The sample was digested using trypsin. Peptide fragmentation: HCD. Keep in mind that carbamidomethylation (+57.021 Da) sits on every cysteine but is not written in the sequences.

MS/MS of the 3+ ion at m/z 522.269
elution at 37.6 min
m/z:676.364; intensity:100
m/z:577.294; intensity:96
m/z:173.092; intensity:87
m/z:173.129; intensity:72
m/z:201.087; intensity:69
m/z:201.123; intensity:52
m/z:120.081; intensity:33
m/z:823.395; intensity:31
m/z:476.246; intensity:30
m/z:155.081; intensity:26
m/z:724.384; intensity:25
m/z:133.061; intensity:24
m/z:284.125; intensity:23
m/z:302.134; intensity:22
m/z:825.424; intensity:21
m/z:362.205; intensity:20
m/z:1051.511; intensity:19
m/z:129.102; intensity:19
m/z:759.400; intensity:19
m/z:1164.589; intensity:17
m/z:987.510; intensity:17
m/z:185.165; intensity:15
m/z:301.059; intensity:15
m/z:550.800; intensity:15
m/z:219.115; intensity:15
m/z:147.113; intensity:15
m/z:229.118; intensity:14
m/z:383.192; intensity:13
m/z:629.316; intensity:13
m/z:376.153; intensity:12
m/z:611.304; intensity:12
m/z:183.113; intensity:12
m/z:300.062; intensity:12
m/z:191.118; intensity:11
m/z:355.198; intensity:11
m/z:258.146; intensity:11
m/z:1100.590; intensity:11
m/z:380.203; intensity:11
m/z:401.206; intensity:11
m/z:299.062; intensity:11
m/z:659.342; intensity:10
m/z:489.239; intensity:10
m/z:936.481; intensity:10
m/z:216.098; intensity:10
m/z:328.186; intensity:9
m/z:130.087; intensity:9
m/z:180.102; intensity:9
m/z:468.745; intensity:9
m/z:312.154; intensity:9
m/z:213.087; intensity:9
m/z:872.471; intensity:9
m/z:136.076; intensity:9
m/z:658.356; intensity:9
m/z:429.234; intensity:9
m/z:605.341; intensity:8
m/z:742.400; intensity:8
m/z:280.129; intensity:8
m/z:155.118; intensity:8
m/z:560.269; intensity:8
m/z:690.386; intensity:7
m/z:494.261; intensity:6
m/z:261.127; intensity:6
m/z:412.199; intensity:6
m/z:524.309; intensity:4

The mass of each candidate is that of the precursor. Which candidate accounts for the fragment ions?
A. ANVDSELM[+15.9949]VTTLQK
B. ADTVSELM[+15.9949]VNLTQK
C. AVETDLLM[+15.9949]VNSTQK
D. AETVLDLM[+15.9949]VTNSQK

AETVLDLM[+15.9949]VTNSQK, labeled D.

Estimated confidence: 99%
Interpreted peaks:
y1-H2O+ 129.102
y1-NH3+ 130.087
y1+ 147.113
a2+ 173.092
int. TV-CO 173.129
int. TV-H2O 183.113
b2+ 201.087
int. TV 201.123
int. TN 216.098
int. LD 229.118
y2-NH3+ 258.146
int. LM[+15.9949] 261.127
b3-H2O+ 284.125
b3+ 302.134
int. VLD 328.186
y3+ 362.205
int. DLM[+15.9949] 376.153
y7-CH4SO++ 380.203
b4-H2O+ 383.192
b4+ 401.206
y7++ 412.199
int. TVLD 429.234
y8++ 468.745
y4+ 476.246
int. LDLM[+15.9949] 489.239
y5-NH3+ 560.269
y5+ 577.294
b6-H2O+ 611.304
b6+ 629.316
y6-H2O+ 658.356
y6-NH3+ 659.342
y6+ 676.364
b7-H2O+ 724.384
b7+ 742.400
y7-CH4SO+ 759.400
y7+ 823.395
y8+ 936.481
y9-CH4SO+ 987.510
y9+ 1051.511
y10-CH4SO+ 1100.590
y10+ 1164.589